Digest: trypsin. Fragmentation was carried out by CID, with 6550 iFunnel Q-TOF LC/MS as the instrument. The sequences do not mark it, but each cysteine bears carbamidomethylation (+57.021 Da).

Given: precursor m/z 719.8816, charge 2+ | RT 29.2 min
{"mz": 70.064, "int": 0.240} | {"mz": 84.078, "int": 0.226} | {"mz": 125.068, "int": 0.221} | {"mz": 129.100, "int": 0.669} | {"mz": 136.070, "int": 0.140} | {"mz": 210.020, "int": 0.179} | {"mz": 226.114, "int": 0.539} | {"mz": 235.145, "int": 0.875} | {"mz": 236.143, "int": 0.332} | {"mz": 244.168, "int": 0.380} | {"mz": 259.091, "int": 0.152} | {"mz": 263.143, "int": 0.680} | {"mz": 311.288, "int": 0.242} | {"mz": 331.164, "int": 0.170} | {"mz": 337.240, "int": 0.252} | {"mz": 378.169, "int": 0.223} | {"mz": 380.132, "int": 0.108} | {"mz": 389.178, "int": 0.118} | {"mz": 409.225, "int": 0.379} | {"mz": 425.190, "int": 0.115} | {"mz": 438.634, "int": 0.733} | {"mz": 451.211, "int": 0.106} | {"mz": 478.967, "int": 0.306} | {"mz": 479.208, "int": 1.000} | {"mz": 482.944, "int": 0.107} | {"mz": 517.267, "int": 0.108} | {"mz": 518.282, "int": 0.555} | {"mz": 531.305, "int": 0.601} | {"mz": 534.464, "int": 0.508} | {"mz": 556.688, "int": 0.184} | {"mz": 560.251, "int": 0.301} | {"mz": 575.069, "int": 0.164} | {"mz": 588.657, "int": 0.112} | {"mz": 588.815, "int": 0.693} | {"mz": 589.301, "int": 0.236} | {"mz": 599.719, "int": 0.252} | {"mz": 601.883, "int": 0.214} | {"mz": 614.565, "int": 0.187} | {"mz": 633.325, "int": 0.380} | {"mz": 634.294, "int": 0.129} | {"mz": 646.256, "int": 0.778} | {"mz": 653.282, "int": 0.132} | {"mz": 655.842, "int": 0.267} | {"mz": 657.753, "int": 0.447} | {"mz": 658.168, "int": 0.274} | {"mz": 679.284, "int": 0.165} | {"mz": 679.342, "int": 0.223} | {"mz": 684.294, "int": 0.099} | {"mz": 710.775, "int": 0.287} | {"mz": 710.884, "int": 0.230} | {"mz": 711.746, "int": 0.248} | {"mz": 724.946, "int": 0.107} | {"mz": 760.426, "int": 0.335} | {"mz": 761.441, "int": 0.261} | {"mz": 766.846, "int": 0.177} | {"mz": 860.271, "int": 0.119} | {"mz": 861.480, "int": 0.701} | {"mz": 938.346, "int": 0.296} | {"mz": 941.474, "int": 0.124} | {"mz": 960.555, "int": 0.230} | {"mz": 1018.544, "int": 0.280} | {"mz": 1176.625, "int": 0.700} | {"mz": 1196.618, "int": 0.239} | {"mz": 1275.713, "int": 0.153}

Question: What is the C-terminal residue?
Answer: Lysine [K].

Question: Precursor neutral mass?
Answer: 1437.749 Da [(m/z − 1.00728) × 2].

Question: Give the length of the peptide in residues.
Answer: The peptide is 12 residues long.

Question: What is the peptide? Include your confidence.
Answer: YVDTVTPQYKPK
Probability correct: 99%

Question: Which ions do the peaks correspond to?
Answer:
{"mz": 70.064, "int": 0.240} immonium P | {"mz": 84.078, "int": 0.226} ? | {"mz": 125.068, "int": 0.221} ? | {"mz": 129.100, "int": 0.669} ? | {"mz": 136.070, "int": 0.140} ? | {"mz": 210.020, "int": 0.179} ? | {"mz": 226.114, "int": 0.539} ? | {"mz": 235.145, "int": 0.875} a2 | {"mz": 236.143, "int": 0.332} ? | {"mz": 244.168, "int": 0.380} y2 | {"mz": 259.091, "int": 0.152} ? | {"mz": 263.143, "int": 0.680} b2 | {"mz": 311.288, "int": 0.242} ? | {"mz": 331.164, "int": 0.170} ? | {"mz": 337.240, "int": 0.252} ? | {"mz": 378.169, "int": 0.223} b3 | {"mz": 380.132, "int": 0.108} ? | {"mz": 389.178, "int": 0.118} ? | {"mz": 409.225, "int": 0.379} ? | {"mz": 425.190, "int": 0.115} ? | {"mz": 438.634, "int": 0.733} ? | {"mz": 451.211, "int": 0.106} ? | {"mz": 478.967, "int": 0.306} ? | {"mz": 479.208, "int": 1.000} b4 | {"mz": 482.944, "int": 0.107} ? | {"mz": 517.267, "int": 0.108} ? | {"mz": 518.282, "int": 0.555} ? | {"mz": 531.305, "int": 0.601} y9++ | {"mz": 534.464, "int": 0.508} ? | {"mz": 556.688, "int": 0.184} ? | {"mz": 560.251, "int": 0.301} ? | {"mz": 575.069, "int": 0.164} ? | {"mz": 588.657, "int": 0.112} ? | {"mz": 588.815, "int": 0.693} y10++ | {"mz": 589.301, "int": 0.236} b10-H2O++ | {"mz": 599.719, "int": 0.252} ? | {"mz": 601.883, "int": 0.214} ? | {"mz": 614.565, "int": 0.187} ? | {"mz": 633.325, "int": 0.380} ? | {"mz": 634.294, "int": 0.129} ? | {"mz": 646.256, "int": 0.778} ? | {"mz": 653.282, "int": 0.132} ? | {"mz": 655.842, "int": 0.267} ? | {"mz": 657.753, "int": 0.447} ? | {"mz": 658.168, "int": 0.274} ? | {"mz": 679.284, "int": 0.165} ? | {"mz": 679.342, "int": 0.223} b6 | {"mz": 684.294, "int": 0.099} ? | {"mz": 710.775, "int": 0.287} ? | {"mz": 710.884, "int": 0.230} precursor-H2O++ | {"mz": 711.746, "int": 0.248} ? | {"mz": 724.946, "int": 0.107} ? | {"mz": 760.426, "int": 0.335} y6 | {"mz": 761.441, "int": 0.261} ? | {"mz": 766.846, "int": 0.177} ? | {"mz": 860.271, "int": 0.119} ? | {"mz": 861.480, "int": 0.701} y7 | {"mz": 938.346, "int": 0.296} ? | {"mz": 941.474, "int": 0.124} ? | {"mz": 960.555, "int": 0.230} y8 | {"mz": 1018.544, "int": 0.280} ? | {"mz": 1176.625, "int": 0.700} y10 | {"mz": 1196.618, "int": 0.239} ? | {"mz": 1275.713, "int": 0.153} y11